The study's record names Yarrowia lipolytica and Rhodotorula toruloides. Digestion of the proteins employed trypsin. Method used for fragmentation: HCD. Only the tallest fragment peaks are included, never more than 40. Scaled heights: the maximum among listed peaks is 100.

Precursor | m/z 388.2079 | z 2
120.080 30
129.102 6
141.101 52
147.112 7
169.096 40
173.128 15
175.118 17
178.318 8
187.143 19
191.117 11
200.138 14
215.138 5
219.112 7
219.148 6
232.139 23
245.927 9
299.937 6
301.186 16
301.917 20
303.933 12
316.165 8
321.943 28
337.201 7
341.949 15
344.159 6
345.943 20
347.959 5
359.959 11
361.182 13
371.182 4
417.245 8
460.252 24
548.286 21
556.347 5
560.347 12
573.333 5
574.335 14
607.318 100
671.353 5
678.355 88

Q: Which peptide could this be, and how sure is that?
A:
1) PAFVEGR - 0.99

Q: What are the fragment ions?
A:
607.318,y5
678.355,y6
141.101,a2
169.096,b2
120.080,Imm-F
460.252,y4
232.139,y2
175.118,y1
361.182,y3
191.117,int AF-CO
316.165,b3
219.112,int AF
344.159,y3-NH3

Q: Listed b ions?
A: b2 and b3.